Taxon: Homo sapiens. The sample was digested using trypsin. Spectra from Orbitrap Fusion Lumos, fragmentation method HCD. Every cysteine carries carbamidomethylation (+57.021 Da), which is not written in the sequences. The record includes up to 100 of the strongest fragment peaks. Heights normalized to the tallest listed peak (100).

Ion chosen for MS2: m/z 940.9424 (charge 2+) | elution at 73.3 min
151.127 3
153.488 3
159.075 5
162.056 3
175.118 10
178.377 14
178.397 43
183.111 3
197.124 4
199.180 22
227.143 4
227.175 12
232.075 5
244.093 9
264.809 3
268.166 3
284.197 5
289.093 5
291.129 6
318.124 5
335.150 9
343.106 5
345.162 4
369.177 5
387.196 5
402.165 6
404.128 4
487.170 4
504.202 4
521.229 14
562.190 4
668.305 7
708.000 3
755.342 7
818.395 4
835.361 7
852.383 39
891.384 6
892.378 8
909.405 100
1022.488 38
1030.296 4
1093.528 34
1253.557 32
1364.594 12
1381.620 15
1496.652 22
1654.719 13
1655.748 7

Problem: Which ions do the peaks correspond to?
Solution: 909.405: y7, 852.383: y6, 1022.488: y8, 1093.528: y9, 1253.557: y10, 199.180: a2, 1496.652: y12, 1381.620: y11, 521.229: y3, 1654.719: y14, 227.175: b2, 1364.594: y11-NH3, 175.118: y1, 244.093: internal-DQ, 335.150: y2, 892.378: y7-NH3, 835.361: y6-NH3, 668.305: y4, 402.165: internal-GTDQ, 891.384: y7-H2O, 232.075: internal-CA, 284.197: b3, 318.124: y2-NH3, 504.202: y3-NH3, 345.162: internal-CAL, 268.166: internal-LGP

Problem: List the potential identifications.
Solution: LLGTDQCALGPSFWCR [99%]

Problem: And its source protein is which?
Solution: Proactivator polypeptide-like 1 (PSAPL1, Q6NUJ1), residues 476 to 491.

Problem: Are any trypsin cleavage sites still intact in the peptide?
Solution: The peptide contains none.